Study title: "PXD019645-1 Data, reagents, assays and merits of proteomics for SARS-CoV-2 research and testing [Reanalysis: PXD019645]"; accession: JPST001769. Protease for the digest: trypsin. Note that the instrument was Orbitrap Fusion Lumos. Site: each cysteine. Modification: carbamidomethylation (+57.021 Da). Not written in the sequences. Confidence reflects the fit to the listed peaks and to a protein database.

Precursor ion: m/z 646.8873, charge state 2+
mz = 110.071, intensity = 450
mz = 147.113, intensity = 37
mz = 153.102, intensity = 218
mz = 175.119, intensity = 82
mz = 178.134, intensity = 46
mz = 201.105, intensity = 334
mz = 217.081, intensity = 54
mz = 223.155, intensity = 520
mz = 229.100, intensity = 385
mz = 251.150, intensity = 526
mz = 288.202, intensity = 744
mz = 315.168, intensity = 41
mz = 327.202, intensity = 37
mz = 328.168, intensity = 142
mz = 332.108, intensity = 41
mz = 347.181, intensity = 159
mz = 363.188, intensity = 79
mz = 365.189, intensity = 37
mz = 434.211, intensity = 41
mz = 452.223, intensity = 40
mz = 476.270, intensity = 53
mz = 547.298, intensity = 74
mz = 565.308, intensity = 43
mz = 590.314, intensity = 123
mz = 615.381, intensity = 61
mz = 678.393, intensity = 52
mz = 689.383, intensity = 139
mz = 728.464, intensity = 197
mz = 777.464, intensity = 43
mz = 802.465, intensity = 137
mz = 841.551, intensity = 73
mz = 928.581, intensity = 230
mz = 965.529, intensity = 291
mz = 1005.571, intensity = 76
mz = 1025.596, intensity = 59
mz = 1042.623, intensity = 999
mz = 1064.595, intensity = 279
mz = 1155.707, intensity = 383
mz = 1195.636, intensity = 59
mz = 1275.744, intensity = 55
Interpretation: HLNSILVLDLR, confident, 99%
Mods: none; Monoisotopic mass: 1291.7612 Da; Mass error: -0.9 ppm; Explained intensity: 66%; Cleavages seen: 9 of 10; Order not shown by the fragments: L8-D9
What each peak is:
mz = 110.071, intensity = 450, ion = immonium H
mz = 147.113, intensity = 37, ion = unknown
mz = 153.102, intensity = 218, ion = unknown
mz = 175.119, intensity = 82, ion = y1
mz = 178.134, intensity = 46, ion = unknown
mz = 201.105, intensity = 334, ion = unknown
mz = 217.081, intensity = 54, ion = unknown
mz = 223.155, intensity = 520, ion = a2
mz = 229.100, intensity = 385, ion = unknown
mz = 251.150, intensity = 526, ion = b2
mz = 288.202, intensity = 744, ion = y2
mz = 315.168, intensity = 41, ion = internal LNS
mz = 327.202, intensity = 37, ion = unknown
mz = 328.168, intensity = 142, ion = unknown
mz = 332.108, intensity = 41, ion = unknown
mz = 347.181, intensity = 159, ion = b3-18
mz = 363.188, intensity = 79, ion = unknown
mz = 365.189, intensity = 37, ion = b3
mz = 434.211, intensity = 41, ion = b4-18
mz = 452.223, intensity = 40, ion = b4
mz = 476.270, intensity = 53, ion = unknown
mz = 547.298, intensity = 74, ion = b5-18
mz = 565.308, intensity = 43, ion = b5
mz = 590.314, intensity = 123, ion = unknown
mz = 615.381, intensity = 61, ion = y5
mz = 678.393, intensity = 52, ion = b6
mz = 689.383, intensity = 139, ion = unknown
mz = 728.464, intensity = 197, ion = y6
mz = 777.464, intensity = 43, ion = b7
mz = 802.465, intensity = 137, ion = unknown
mz = 841.551, intensity = 73, ion = y7
mz = 928.581, intensity = 230, ion = y8
mz = 965.529, intensity = 291, ion = unknown
mz = 1005.571, intensity = 76, ion = b9
mz = 1025.596, intensity = 59, ion = y9-17
mz = 1042.623, intensity = 999, ion = y9
mz = 1064.595, intensity = 279, ion = unknown
mz = 1155.707, intensity = 383, ion = y10
mz = 1195.636, intensity = 59, ion = unknown
mz = 1275.744, intensity = 55, ion = unknown